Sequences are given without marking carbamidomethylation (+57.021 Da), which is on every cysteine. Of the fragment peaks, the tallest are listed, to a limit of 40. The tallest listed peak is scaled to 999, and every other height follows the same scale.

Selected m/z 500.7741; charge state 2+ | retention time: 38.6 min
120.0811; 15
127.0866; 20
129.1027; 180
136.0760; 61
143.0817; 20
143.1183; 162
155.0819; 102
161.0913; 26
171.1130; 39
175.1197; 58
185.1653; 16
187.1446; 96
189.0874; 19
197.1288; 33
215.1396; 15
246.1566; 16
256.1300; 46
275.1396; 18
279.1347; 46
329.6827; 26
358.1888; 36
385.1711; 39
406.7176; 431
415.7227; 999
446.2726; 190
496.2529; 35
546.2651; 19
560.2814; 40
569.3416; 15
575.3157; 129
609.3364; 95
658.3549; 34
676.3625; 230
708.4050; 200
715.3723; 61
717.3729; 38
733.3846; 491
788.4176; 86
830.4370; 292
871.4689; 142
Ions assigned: 175.12 = y1+; 446.27 = y4+; 575.32 = y5+; 676.36 = y6+; 733.38 = y7+; 830.44 = y8+; 415.72 = y8++; 171.11 = b2+; 658.35 = y6-H2O+; 329.68 = y6-H2O++; 715.37 = y7-H2O+; 358.19 = y7-H2O++; 406.72 = y8-H2O++; 143.12 = a2+; 127.09 = internal-PG-CO; 155.08 = internal-PG; 187.14 = internal-TL-CO; 197.13 = internal-TL-H2O; 215.14 = internal-TL; 256.13 = internal-PGT; 385.17 = internal-PGTE
Best match: GLPGTEGTLR (almost certain)
Molecular formula: C42H73N13O15
Precursor mass error: -1.3 ppm

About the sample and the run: Proteins were cut into peptides with trypsin. Acquisition: HCD on Q Exactive.